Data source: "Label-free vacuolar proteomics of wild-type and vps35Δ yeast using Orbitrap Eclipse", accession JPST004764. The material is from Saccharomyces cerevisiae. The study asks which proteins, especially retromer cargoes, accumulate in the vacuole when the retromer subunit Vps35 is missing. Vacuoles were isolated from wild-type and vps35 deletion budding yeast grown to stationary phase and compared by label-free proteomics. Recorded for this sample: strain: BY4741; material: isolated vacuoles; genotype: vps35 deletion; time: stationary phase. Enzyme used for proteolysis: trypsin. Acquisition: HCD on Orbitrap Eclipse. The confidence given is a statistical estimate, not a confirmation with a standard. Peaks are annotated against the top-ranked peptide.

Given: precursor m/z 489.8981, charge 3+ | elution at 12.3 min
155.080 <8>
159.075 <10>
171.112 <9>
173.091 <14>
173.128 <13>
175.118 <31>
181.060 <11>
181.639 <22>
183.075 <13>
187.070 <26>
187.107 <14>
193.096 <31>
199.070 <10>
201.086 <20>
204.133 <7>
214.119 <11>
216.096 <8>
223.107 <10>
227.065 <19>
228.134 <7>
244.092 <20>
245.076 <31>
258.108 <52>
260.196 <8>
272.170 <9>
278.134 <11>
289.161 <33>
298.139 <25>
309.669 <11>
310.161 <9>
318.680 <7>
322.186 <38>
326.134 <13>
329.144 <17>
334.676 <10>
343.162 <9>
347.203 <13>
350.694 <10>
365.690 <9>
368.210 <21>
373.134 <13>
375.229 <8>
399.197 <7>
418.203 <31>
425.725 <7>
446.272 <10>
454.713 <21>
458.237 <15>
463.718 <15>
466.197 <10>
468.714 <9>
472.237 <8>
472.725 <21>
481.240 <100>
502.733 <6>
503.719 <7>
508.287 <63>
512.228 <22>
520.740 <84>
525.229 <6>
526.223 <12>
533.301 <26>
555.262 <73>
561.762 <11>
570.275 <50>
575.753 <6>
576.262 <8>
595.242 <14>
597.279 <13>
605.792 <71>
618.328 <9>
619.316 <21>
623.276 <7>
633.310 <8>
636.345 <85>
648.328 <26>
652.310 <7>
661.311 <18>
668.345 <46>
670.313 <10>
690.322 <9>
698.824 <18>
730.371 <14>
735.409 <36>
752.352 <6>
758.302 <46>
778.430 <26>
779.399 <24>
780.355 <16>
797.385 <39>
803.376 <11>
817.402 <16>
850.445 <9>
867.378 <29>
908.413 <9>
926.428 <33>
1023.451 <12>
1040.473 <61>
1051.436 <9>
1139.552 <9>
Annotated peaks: y1 +R = 175.118; y2 +N = 289.161; y3 +E = 418.203; y4 +H = 555.262; y4²⁺ = 278.134; y5 +L = 668.345; y5²⁺ = 334.676; y6 +E = 797.385; y6²⁺ = 399.197; y7 +E = 926.428; y7²⁺ = 463.718; y8 +N = 1040.473; y8²⁺ = 520.740; y9²⁺ +V = 570.275; y10²⁺ +A = 605.792; y11²⁺ +E = 670.313; y12²⁺ +G = 698.824; b3 +AGE = 258.108; b4 +A = 329.144; y6-NH3 = 780.355; y7-H2O = 908.413; y7-H2O²⁺ = 454.713; y8-NH3 = 1023.451; y8-NH3²⁺ = 512.228; y9-NH3²⁺ = 561.762; y10-NH3²⁺ = 597.279; y11-H2O²⁺ = 661.311; b6-NH3 = 525.229; internal GE-CO = 159.075; internal AV = 171.112; internal EA-CO = 173.091; internal EA-H2O = 183.075; internal GE = 187.070; internal EA = 201.086; internal VN = 214.119; internal NE-CO = 216.096; internal NE = 244.092; internal VNE = 343.162; internal NEE = 373.134
What it could be:
1. AGEAVNEELHENR (confidence 0.99)
PTMs: none; Chemical formula: C59H94N20O24; Precursor mass error: -1.7 ppm; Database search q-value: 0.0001; From protein: SAGA complex subunit HFI1 (HFI1, Q12060); Neutral mass: 1466.672 Da